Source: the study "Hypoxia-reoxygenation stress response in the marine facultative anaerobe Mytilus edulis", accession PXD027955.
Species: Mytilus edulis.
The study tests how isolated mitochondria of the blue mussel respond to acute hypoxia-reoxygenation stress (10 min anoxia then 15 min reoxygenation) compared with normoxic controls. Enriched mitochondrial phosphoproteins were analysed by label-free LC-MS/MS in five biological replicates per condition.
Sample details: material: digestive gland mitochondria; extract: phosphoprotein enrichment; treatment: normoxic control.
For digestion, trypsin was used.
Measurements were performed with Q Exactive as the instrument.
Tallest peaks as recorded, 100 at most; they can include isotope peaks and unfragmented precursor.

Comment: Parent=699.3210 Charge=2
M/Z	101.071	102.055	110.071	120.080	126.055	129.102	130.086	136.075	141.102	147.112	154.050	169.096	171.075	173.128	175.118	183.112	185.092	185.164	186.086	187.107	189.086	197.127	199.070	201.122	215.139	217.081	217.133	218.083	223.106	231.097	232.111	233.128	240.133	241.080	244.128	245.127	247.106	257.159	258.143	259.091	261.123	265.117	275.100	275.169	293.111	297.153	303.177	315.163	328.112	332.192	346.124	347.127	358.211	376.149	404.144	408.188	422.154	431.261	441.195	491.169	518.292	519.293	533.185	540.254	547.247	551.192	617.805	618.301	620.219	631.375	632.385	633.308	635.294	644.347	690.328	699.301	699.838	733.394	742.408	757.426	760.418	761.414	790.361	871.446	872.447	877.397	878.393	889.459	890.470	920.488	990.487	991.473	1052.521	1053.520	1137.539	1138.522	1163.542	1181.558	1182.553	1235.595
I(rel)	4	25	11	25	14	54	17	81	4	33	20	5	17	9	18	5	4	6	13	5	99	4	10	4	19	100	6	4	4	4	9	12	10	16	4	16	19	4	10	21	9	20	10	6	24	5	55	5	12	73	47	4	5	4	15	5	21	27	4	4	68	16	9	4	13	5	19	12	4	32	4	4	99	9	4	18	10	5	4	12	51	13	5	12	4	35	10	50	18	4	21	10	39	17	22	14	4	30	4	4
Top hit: SEEYEEISVGQK
Confidence: probable, 90%
Could also be: nothing close
Elemental formula: C59H92N14O25 | Calculated monoisotopic mass: 1396.6358 Da | Error: -6.0 ppm | Matched intensity: 64% | Bond coverage: 10 of 11 | Protein: SHANK (MEDL_37135, A0A8S3SQU6) | Measured neutral mass: 1396.627 Da | Order not shown by the fragments: S1-E2
Matched peaks: y1 at 147.112, y2 at 275.169, y3 at 332.192, y4 at 431.261, y5 at 518.292, y6 at 631.375, y7 at 760.418, y8 at 889.459, y9 at 1052.521, y10 at 1181.558, b2 at 217.081, b3 at 346.124, y1-H2O at 129.102, y1-NH3 at 130.086, y2-H2O at 257.159, y2-NH3 at 258.143, y3-NH3 at 315.163, y7-H2O at 742.408, y8-H2O at 871.446, b2-H2O at 199.070, b3-H2O at 328.112, b5-H2O at 620.219, a2 at 189.086, int. SV-H2O at 169.096, int. IS-CO at 173.128, int. IS-H2O at 183.112, int. GQ at 186.086, int. SV at 187.107, int. IS at 201.122, int. EE-CO at 231.097, int. EE-H2O at 241.080, int. SVG at 244.128, int. EE at 259.091, int. EY-CO at 265.117, int. EY-H2O at 275.100, int. EY at 293.111, int. EEY-H2O at 404.144, int. EEY at 422.154, Q immonium at 101.071, E immonium at 102.055, Y immonium at 136.075, b2 isotope at 218.083, b3 isotope at 347.127, y5 isotope at 519.293, y6 isotope at 632.385, y7 isotope at 761.414, y8-H2O isotope at 872.447, y8 isotope at 890.470, y9 isotope at 1053.520, y10 isotope at 1182.553